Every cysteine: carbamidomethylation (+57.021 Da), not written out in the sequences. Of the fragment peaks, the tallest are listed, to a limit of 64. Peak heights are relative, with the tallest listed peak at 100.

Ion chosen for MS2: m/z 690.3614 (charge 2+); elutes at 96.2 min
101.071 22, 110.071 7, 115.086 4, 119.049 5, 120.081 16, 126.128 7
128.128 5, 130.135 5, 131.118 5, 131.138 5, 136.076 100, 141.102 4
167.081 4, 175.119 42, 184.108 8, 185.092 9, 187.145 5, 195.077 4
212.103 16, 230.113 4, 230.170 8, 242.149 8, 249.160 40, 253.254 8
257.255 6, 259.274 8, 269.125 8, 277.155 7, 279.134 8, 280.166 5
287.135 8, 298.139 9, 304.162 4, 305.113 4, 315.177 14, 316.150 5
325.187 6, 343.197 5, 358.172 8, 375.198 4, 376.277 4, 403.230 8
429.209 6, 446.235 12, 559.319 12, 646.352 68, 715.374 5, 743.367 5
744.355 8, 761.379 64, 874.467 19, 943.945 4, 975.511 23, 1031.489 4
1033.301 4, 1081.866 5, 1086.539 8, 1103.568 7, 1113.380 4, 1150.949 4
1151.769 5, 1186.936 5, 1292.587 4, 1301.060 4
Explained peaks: 101.071 [imm. Q] | 136.076 [imm. Y] | 175.119 [y1] | 212.103 [internal QT-H2O] | 230.113 [internal QT] | 242.149 [internal LQ] | 249.160 [a2] | 277.155 [b2] | 287.135 [y2-NH3] | 298.139 [internal LN(+0.98)S-H2O] | 304.162 [y2] | 316.150 [internal LN(+0.98)S] | 325.187 [internal LQT-H2O] | 343.197 [internal LQT] | 358.172 [y3-NH3] | 375.198 [y3] | 429.209 [y4-NH3] | 446.235 [y4] | 559.319 [y5] | 646.352 [y6] | 743.367 [y7-H2O] | 744.355 [y7-NH3] | 761.379 [y7] | 874.467 [y8] | 975.511 [y9] | 1086.539 [y10-NH3] | 1103.568 [y10]
Leading candidate: YLQTLN(+0.98)SIAAER
Estimated probability: 0.99
Elemental formula: C60H98N16O21 | Precursor error: -0.7 ppm | Matched intensity: 70% | Bonds covered: 10 of 11 | Order taken from the database: Y1-L2

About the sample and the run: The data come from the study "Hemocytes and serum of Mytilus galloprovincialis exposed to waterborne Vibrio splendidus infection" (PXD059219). Sample organism: Mytilus galloprovincialis. The sample: run type: fraction series; material: hemocytes; tmt mix: 5 control and 5 Vibrio splendidus infected pools; fraction: high pH fraction 1. Cleaved with trypsin. Instrument: LTQ Orbitrap Elite.